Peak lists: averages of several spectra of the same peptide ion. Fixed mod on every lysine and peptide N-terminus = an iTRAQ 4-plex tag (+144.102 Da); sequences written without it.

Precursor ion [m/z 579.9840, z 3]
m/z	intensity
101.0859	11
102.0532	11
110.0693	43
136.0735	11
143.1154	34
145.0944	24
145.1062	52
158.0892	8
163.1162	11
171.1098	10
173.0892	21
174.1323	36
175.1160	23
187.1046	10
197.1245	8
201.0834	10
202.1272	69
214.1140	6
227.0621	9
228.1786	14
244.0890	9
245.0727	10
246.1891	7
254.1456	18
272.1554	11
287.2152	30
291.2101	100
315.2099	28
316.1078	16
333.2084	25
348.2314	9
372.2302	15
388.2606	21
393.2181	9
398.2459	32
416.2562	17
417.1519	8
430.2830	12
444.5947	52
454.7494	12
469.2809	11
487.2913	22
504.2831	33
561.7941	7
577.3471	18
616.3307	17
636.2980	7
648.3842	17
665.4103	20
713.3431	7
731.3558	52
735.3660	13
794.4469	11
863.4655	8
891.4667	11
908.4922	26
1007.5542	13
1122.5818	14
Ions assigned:
- y1+, 291.2101
- y4+, 665.4103
- y4++, 333.2084
- y5+, 794.4469
- y6+, 908.4922
- y6++, 454.7494
- y7+, 1007.5542
- y7++, 504.2831
- y8+, 1122.5818
- y8++, 561.7941
- b1+, 202.1272
- b2+, 315.2099
- b3+, 416.2562
- b4+, 487.2913
- b5+, 616.3307
- b6+, 731.3558
- y2-NH3+, 430.2830
- y3-NH3+, 577.3471
- y4-NH3+, 648.3842
- y6-NH3+, 891.4667
- b3-H2O+, 398.2459
- b4-H2O+, 469.2809
- b6-H2O+, 713.3431
- a1+, 174.1323
- a2+, 287.2152
- a3+, 388.2606
- int. TA-CO, 145.0944
- int. TA, 173.0892
- int. AE, 201.0834
- int. VN, 214.1140
- int. ED-H2O, 227.0621
- int. NE, 244.0890
- int. ED, 245.0727
- int. AED, 316.1078
- int. TAED, 417.1519
- imm. E, 102.0532
- intact tag, 145.1062
Interpretation: GLTAEDVNEAFRK [confident]
Chemical formula: C70[13C]6H124N20[15N]2O24; Share of listed intensity explained: 72%; Backbone bonds with an ion: 10 of 12; From protein: Glyceraldehyde-3-phosphate dehydrogenase GAPB, chloroplastic (GAPB, P25857); Stretches of unproven order: A10-R12

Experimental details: The origin of the sample is Arabidopsis thaliana. Dissociation method: HCD.